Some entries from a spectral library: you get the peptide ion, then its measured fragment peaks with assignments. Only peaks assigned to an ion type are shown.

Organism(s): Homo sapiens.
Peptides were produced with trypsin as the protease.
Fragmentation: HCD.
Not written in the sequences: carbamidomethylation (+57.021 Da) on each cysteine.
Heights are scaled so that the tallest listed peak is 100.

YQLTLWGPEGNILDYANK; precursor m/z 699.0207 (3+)
127.086 ... 26 (int. GP-CO), 129.102 ... 29 (y1-H2O)
136.075 ... 100 (Imm-Y), 147.113 ... 14 (y1)
155.081 ... 24 (int. GP), 159.091 ... 53 (Imm-W)
197.129 ... 8 (int. LT-H2O), 199.107 ... 15 (int. PE-CO)
215.139 ... 9 (int. LT), 227.102 ... 21 (int. PE)
244.132 ... 11 (y2-NH3), 261.156 ... 38 (y2)
275.103 ... 11 (b2-NH3), 284.124 ... 22 (int. GPE)
292.129 ... 71 (b2), 332.193 ... 24 (y3)
392.184 ... 9 (int. LDY), 398.168 ... 11 (int. PEGN)
405.213 ... 13 (b3), 488.250 ... 17 (b4-H2O)
495.255 ... 41 (y4), 506.263 ... 12 (b4)
601.331 ... 11 (b5-H2O), 610.282 ... 44 (y5)
617.306 ... 9 (y11²⁺), 723.365 ... 70 (y6)
805.418 ... 9 (b6), 836.447 ... 17 (y7)
862.442 ... 14 (b7), 950.496 ... 9 (y8)
1007.515 ... 29 (y9), 1119.542 ... 8 (y10-NH3)
1136.557 ... 12 (y10), 1290.624 ... 10 (y12)
Conf.: 0.99